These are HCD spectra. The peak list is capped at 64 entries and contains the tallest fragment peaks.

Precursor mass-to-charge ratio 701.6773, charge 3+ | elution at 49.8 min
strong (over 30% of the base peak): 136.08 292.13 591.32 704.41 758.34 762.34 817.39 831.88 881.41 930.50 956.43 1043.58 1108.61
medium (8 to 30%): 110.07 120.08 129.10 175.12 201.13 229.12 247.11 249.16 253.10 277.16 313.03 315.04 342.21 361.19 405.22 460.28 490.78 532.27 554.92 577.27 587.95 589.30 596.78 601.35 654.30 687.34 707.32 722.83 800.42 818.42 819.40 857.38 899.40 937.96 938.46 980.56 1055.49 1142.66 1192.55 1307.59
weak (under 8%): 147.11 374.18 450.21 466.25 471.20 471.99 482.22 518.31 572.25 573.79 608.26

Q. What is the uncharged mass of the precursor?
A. 2102.010 Da = 3 × (m/z − 1.00728).

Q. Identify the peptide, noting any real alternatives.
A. DLLVFAHDHVGHGQSEGER
Assignment confidence: high

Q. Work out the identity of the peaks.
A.
m/z 175.12: y1
m/z 361.19: y3
m/z 577.27: y5
m/z 762.34: y7
m/z 899.40: y8
m/z 450.21: y8^2
m/z 956.43: y9
m/z 1055.49: y10
m/z 1192.55: y11
m/z 596.78: y11^2
m/z 1307.59: y12
m/z 654.30: y12^2
m/z 722.83: y13^2
m/z 758.34: y14^2
m/z 831.88: y15^2
m/z 881.41: y16^2
m/z 587.95: y16^3
m/z 937.96: y17^2
m/z 229.12: b2
m/z 342.21: b3
m/z 201.13: a2
m/z 471.20: internal FAHD
m/z 110.07: Imm-H
m/z 120.08: Imm-F
m/z 938.46: y17^2 isotope